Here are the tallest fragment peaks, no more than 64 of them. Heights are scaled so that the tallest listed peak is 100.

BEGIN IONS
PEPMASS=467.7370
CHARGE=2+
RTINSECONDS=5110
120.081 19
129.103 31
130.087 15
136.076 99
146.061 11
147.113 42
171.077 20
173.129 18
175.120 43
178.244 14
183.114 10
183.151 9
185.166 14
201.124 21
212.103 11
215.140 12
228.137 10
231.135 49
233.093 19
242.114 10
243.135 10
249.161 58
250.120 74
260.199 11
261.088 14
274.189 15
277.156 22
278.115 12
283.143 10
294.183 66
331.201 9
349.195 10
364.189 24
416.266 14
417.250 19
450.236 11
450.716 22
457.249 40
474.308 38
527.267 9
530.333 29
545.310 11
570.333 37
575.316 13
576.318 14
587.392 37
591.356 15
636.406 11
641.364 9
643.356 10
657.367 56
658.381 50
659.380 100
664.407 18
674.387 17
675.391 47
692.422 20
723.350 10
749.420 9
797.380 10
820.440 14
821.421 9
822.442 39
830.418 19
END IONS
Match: NYSLYFK
Match probability: 99%
Elemental formula: C46H63N9O12 | Monoisotopic mass: 933.4596 Da | Error: -0.2 ppm | Intensity explained: 36% | Backbone bonds with an ion: 6 of 6 | Protein: Histidine kinase/HSP90-like ATPase domain-containing protein (hsp-75, Q2L6Y6) | Protein positions: 406-412 | Protein's organism: Caenorhabditis elegans | Order taken from the database: none
What each peak is:
136.076 → Imm-Y
250.120 → a2
294.183 → y2
657.367 → y5
147.113 → y1
457.249 → y3
570.333 → y4
129.103 → y1-H2O
364.189 → int(YSL)
277.156 → y2-NH3
120.081 → Imm-F
130.087 → y1-NH3
261.088 → b2-NH3
820.440 → y6
278.115 → b2

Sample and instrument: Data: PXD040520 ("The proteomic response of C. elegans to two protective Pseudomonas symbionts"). Sample organism: Caenorhabditis elegans. Sample details: material: whole body; genotype: wild type; treatment: Escherichia coli OP50 (control); time: 12 h post L4 (young adult); medium: peptone-free medium plates. Enzymatic digestion was performed using trypsin. Fragment spectra were generated by HCD and measured on Orbitrap Fusion Lumos.